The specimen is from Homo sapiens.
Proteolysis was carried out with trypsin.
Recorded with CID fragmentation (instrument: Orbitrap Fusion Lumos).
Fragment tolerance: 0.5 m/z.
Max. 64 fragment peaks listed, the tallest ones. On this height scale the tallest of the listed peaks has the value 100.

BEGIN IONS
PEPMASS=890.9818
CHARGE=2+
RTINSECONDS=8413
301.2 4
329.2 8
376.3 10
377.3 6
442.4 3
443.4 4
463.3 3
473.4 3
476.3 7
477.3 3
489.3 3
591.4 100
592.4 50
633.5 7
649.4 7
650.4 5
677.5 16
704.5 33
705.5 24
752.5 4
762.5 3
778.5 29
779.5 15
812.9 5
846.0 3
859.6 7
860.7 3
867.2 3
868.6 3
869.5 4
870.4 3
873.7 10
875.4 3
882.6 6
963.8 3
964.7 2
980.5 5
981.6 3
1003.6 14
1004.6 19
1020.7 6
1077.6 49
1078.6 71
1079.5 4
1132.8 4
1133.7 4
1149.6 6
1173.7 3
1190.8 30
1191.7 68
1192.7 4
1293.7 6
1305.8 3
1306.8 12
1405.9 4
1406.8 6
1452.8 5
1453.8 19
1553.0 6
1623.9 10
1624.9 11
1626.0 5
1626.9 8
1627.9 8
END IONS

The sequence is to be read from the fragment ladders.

Precursor m/z = 890.9818, charge = 2+, neutral mass = 1779.949 Da.

Reading from the C-terminal end, the y series starts at water plus a proton (19.018):
y1 376.3: +357.3 = K(+229.16)
y2 489.3: +113.0 = L/I
y3 649.4: +160.1 = C(+57.02)
y4 778.5: +129.1 = E
y6 980.5: +202.0 = maybe A + M, or D + S, or T + T; order not shown
y7 1077.6: +97.1 = P
y8 1190.8: +113.2 = L/I
y9 1305.8: +115.0 = D
y10 1452.8: +147.0 = F
From the last y ion to the intact peptide (MH+): 328.2 = V with the terminal +229.16

The b series goes from the N-terminus, and its starting value is a proton (1.007):
b1 329.2: +328.2 = V with the terminal +229.16
b2 476.3: +147.1 = F
b3 591.4: +115.1 = D
b4 704.5: +113.1 = L/I
b ion 1003.6: +299.1 = maybe L/I + W; order not shown

Combined: [TMT6plex]-VFDLP(202.0 Da)EC[Carbamidomethyl]LK[TMT6plex]. These steps give only the mass of each gap. I and L are not distinguished.

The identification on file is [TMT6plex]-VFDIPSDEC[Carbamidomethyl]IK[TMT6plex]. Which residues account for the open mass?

202.0 = SD (calculated 202.059)
Peptide mass: 1779.948 Da (calculated).

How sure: secure, 99%
Annotation: a1 (301.2), b1 (329.2), y1 (376.3), b2 (476.3), y2 (489.3), b3 (591.4), b3 13C (592.4), y3 (649.4), b4 (704.5), y4 (778.5), y4 13C (779.5), y5-H2O (875.4), y6 (980.5), y6 13C (981.6), b7 (1003.6), y7 (1077.6), y8-NH3 (1173.7), y8 (1190.8), y9 (1305.8), y10 (1452.8)